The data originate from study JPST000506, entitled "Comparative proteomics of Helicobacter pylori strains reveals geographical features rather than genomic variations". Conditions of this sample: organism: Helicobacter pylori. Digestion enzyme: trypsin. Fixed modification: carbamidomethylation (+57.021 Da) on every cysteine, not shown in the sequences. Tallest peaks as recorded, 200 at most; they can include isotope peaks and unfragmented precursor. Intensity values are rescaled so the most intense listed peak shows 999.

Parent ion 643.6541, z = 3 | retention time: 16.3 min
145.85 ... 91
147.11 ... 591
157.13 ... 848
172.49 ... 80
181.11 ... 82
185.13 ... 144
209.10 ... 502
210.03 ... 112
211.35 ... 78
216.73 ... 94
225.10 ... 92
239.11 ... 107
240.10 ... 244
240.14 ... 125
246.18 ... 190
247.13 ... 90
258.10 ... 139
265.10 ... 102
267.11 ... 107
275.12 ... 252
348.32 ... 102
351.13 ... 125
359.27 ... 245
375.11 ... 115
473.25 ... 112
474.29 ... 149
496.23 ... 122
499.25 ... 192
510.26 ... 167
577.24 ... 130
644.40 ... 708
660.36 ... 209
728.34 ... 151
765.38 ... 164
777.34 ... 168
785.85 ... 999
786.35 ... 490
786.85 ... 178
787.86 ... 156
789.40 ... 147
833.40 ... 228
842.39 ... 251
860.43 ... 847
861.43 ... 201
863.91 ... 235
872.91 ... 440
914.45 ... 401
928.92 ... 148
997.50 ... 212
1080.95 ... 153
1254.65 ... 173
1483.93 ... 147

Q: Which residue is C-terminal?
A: Lysine, written K.

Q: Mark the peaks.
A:
147.11	y1 +K
246.18	y2 +V
359.27	y3 +L
474.29	y4 +D
660.36	y6 +AN[+0.9840]
789.40	y7 +E
860.43	y8 +A
997.50	y9 +H
499.25	y9(2+)
1254.65	y12 +ASV
872.91	y16(2+)
185.13	b2 +AL
833.40	b8
728.34	b14(2+)
785.85	b15(2+) +D
842.39	b16(2+) +L
863.91	y16-H2O(2+)
914.45	b9-H2O
777.34	b15-NH3(2+)
157.13	a2
181.11	HA-CO internal
209.10	HA internal
225.10	SH internal
247.13	HH-CO internal
275.12	HH internal
786.35	b15(2+) M+1
786.85	b15(2+) M+2
861.43	y8 M+1

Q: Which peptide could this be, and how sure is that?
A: ALESHHASVHAEAN[+0.9840]DLVK [98%]

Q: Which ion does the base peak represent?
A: mz=785.85; ion=b15(2+); description=the first 15 residues (ALESHHASVHAEAND), charge 2+